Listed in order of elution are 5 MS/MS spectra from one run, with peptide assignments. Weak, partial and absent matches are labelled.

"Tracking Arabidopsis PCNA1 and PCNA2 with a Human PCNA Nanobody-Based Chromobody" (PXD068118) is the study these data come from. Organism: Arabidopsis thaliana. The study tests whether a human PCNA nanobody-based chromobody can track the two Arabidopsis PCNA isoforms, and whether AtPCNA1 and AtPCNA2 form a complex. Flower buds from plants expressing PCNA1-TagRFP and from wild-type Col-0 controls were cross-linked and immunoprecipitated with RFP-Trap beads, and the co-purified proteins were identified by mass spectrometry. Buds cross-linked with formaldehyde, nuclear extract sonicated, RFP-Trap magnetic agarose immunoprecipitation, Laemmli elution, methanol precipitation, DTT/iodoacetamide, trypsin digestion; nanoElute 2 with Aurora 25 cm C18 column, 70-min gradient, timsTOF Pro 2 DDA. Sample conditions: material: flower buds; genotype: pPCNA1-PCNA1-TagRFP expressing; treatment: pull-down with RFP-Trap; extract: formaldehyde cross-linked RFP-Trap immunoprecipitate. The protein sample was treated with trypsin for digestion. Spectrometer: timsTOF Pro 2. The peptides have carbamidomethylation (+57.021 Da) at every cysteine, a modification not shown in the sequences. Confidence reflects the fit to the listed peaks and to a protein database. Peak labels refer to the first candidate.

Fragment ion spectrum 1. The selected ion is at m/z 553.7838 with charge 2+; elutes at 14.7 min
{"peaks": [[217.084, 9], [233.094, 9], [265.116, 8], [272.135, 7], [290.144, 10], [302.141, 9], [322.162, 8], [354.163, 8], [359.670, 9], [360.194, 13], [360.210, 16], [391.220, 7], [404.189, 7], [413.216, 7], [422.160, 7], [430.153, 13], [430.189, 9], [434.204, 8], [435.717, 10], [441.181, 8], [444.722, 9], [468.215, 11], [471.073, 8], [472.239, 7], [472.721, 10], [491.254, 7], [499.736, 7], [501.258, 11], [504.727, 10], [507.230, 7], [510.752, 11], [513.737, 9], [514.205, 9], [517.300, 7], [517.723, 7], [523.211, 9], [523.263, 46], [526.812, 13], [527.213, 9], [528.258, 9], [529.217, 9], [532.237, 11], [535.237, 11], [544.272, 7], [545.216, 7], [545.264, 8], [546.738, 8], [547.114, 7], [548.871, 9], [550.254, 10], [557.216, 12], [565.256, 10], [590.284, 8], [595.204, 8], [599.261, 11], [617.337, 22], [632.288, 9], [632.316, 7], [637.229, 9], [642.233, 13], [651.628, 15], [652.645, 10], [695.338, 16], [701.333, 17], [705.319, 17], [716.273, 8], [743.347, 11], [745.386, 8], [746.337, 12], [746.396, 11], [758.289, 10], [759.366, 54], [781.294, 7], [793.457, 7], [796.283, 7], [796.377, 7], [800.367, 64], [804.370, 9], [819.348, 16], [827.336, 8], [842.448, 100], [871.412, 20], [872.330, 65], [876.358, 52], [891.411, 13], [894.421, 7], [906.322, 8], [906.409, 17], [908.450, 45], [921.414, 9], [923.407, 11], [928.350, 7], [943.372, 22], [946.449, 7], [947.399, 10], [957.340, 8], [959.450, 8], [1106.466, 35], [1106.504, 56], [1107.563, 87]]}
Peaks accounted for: 617.337 y6, 745.386 y7, 842.448 y8, 265.116 b2, 705.319 b7, 819.348 b8, 413.216 y8-NH3²⁺, 545.264 p-NH3²⁺
Candidate peptides: {"TYPQSAGNIR": "55%"}

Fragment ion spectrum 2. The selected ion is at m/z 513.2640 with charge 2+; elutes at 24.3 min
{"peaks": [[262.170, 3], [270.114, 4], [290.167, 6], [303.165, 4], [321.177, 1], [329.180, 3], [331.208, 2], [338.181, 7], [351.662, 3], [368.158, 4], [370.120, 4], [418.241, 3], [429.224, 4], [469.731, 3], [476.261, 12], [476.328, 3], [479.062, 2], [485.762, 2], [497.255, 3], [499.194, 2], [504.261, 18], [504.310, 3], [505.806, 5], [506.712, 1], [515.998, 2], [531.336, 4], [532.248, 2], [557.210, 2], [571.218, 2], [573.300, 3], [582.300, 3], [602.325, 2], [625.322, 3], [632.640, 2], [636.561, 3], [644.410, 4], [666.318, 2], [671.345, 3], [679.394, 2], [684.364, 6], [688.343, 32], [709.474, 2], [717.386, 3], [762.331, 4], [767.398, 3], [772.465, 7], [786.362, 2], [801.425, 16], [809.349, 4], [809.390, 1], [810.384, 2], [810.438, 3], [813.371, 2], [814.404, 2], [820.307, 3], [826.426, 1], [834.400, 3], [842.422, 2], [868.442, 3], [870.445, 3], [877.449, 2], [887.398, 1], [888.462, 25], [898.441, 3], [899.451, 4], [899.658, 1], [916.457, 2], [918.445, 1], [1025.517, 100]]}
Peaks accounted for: 476.261 y4, 688.343 y6, 801.425 y7, 888.462 y8, 338.181 b3, 870.445 y8-H2O, 532.248 b5-H2O, 504.261 p-H2O²⁺, 1025.517 p
Candidate peptides: {"HSLPDGLMR": "65%"}

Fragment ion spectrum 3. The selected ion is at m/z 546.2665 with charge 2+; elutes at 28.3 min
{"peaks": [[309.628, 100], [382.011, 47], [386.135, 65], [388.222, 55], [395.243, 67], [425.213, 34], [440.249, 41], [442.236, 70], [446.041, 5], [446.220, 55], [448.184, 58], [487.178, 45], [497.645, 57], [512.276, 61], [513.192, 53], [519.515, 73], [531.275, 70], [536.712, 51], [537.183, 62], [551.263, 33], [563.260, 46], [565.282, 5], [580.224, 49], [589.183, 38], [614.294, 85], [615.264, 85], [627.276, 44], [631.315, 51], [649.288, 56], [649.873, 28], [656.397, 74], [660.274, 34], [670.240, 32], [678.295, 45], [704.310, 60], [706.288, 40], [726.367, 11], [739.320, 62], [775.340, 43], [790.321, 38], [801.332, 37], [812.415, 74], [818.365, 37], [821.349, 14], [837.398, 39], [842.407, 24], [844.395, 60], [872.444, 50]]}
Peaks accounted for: nothing assigned
Candidate peptides: unassigned

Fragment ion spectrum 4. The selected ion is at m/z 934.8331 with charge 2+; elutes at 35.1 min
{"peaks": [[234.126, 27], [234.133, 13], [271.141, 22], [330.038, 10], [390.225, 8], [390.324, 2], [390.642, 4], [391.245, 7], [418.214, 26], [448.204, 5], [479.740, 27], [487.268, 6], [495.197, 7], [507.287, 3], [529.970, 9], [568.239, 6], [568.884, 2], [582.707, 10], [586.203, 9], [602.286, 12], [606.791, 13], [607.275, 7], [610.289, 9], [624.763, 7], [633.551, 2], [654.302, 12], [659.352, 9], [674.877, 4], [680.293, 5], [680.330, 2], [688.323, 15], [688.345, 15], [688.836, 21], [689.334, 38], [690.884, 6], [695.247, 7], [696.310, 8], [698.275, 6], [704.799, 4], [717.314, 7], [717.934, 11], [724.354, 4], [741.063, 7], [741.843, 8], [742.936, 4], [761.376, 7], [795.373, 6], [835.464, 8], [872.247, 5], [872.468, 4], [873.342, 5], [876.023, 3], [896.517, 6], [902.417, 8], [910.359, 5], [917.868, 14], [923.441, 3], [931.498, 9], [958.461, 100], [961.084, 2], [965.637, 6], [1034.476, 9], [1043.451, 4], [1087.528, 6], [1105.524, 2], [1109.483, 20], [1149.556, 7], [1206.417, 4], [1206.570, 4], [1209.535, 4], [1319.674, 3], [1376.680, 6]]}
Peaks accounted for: nothing assigned
Candidate peptides: none found

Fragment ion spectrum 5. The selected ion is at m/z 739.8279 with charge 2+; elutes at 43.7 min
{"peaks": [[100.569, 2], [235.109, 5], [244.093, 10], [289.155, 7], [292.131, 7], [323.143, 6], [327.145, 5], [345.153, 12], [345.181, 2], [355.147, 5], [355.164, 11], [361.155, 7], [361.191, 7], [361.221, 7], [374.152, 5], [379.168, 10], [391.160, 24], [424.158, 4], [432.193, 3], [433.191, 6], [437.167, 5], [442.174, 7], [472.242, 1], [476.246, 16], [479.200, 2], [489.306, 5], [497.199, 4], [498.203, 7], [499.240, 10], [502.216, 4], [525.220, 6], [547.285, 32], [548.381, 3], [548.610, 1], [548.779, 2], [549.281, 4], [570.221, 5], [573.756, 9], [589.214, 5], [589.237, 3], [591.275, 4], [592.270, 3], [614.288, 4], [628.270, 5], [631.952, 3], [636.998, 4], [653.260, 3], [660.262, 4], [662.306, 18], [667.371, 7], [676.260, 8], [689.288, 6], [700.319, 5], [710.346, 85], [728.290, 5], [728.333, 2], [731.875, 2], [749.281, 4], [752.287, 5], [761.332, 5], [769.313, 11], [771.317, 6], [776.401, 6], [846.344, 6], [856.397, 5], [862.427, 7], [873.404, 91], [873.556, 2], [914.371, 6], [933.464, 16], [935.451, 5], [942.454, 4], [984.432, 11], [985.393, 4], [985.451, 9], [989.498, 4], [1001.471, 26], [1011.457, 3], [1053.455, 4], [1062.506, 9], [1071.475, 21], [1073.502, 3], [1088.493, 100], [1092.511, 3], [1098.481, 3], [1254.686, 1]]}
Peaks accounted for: nothing assigned
Candidate peptides: no peptide assigned